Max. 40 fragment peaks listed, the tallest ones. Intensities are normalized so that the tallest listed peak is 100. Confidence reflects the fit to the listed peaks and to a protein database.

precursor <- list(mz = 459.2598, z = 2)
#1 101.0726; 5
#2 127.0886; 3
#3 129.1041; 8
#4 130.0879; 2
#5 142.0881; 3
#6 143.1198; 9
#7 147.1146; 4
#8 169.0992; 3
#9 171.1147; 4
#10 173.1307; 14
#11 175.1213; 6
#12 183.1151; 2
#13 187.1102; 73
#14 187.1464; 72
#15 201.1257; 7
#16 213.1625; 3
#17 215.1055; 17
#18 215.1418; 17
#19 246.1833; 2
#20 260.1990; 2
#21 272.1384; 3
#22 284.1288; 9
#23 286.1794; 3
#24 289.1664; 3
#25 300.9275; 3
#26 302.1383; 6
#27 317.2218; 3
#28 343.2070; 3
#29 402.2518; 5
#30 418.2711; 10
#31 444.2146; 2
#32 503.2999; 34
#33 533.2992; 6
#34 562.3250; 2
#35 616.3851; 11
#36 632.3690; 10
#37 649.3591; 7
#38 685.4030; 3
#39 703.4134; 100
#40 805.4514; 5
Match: DVSITINR
Chance of being right: 45%
Also possible: DVSLTINR (prob. 45%)
Leucine and isoleucine cannot be told apart here.
Observed mass: 916.505 Da
Peaks accounted for, taking the likeliest candidate: 175.1213 (y1+), 289.1664 (y2+), 402.2518 (y3+), 503.2999 (y4+), 616.3851 (y5+), 703.4134 (y6+), 215.1055 (b2+), 302.1383 (b3+), 272.1384 (y2-NH3+), 685.4030 (y6-H2O+), 343.2070 (y6-H2O++), 284.1288 (b3-H2O+), 187.1102 (a2+), 173.1307 (internal SI-CO), 183.1151 (internal SI-H2O), 201.1257 (internal SI)
Likely also present: TLAVDTGLK (2+, m/z 459.28): 147.1146 (y1+), 215.1418 (b2+), 260.1990 (y2+), 286.1794 (b3+), 317.2218 (y3+), 418.2711 (y4+), 533.2992 (y5+), 632.3690 (y6+)

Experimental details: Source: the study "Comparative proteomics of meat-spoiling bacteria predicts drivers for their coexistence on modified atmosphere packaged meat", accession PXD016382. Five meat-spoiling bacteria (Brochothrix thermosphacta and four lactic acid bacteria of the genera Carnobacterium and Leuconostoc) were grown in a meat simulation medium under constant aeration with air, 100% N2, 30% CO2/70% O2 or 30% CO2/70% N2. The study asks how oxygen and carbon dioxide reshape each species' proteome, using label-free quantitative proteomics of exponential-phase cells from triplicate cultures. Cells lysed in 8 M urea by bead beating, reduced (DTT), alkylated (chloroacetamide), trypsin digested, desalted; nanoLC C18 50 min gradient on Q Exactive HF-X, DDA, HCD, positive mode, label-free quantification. Conditions of this sample: material: bacterial cells; medium: meat simulation medium; time: exponential growth phase. The proteins had been digested by trypsin. Spectra from Q Exactive HF-X, fragmentation method HCD.